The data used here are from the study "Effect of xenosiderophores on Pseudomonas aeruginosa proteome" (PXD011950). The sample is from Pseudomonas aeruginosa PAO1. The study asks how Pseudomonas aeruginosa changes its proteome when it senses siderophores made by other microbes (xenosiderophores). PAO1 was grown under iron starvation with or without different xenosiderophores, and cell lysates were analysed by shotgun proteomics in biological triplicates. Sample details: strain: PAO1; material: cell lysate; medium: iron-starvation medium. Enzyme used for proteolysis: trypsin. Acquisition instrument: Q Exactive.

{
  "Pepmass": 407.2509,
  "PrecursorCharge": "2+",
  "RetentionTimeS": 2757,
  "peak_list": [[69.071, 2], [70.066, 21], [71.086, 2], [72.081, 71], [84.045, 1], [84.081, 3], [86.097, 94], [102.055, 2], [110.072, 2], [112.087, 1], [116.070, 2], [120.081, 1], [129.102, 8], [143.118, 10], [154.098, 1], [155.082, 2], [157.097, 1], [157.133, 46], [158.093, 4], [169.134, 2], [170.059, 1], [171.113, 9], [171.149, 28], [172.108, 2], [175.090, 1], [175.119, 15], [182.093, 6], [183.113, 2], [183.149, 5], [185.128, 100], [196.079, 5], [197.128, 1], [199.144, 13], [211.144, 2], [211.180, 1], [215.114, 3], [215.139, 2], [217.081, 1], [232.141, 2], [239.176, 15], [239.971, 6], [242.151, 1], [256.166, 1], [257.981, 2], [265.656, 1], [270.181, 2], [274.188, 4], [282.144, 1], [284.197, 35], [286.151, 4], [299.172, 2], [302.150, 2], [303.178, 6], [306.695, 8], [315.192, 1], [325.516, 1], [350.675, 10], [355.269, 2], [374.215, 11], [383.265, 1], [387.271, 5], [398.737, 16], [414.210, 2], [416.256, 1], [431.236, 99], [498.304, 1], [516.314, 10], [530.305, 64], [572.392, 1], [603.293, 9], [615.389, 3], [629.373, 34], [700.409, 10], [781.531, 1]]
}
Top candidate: IAVVGAAGR (99%)
Modifications: none
Chemical formula: C35H64N12O10
Theoretical neutral mass: 812.4868 Da
Matched intensity: 82%
Bond coverage: 8 of 8
Taxon: Pseudomonas aeruginosa
Precursor neutral mass: 812.487 Da
Stretches of unproven order: none
Fragment matches:
immonium V 72.081
immonium L/I 86.097
immonium R-NH3 112.087
internal-VG-CO 129.102
internal-AV-CO 143.118
internal-VG 157.097
a2 157.133
y1-NH3 158.093
internal-AV 171.113
internal-VV-CO 171.149
y1 175.119
b2 185.128
internal-VV 199.144
y2-NH3 215.114
y2 232.141
internal-VVG 256.166
y6++ 265.656
internal-AVV 270.181
b3 284.197
y3-NH3 286.151
internal-VGAA 299.172
y3 303.178
y7++ 315.192
a4 355.269
y4 374.215
b4 383.265
prec-NH3++ 398.737
y5-NH3 414.210
y5 431.236
y6 530.305
y7 629.373
y8 700.409